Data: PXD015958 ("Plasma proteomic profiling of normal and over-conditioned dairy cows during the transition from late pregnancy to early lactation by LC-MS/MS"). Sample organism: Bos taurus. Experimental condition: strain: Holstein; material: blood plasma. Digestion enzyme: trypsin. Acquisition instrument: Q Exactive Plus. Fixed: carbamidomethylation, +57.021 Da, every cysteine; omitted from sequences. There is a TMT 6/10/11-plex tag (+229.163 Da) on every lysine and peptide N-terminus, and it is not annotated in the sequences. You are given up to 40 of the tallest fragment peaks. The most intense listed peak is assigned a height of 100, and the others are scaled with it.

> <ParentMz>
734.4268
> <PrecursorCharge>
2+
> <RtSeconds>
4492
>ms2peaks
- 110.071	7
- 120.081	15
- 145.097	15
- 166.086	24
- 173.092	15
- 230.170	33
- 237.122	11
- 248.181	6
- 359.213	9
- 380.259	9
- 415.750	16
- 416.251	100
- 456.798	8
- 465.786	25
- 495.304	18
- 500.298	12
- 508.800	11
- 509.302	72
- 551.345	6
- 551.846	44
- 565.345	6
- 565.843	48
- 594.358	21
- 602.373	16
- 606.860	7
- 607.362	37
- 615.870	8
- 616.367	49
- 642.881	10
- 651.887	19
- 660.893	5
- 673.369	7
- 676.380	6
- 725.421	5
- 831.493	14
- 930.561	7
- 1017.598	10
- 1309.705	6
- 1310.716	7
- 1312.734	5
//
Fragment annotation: immonium F = 120.081, internal TA-CO = 145.097, y1+ = 166.086, internal TA = 173.092, tag ion = 230.170, y2+ = 237.122, b1+ = 359.213, b4++ = 465.786, b5-H2O++ = 500.298, b5++ = 509.302, b6++ = 565.843, b7-H2O++ = 607.362, b7++ = 616.367, b8-H2O++ = 642.881, b8++ = 651.887, parent-H2O++ = 725.421, b3+ = 831.493, b4+ = 930.561, b5+ = 1017.598
Best hit: EKDVSLTAF (confidence 0.99)
Modifications: only the fixed ones; Elemental formula: C61[13C]8H112N12[15N]2O20; Precursor error: +0.3 ppm; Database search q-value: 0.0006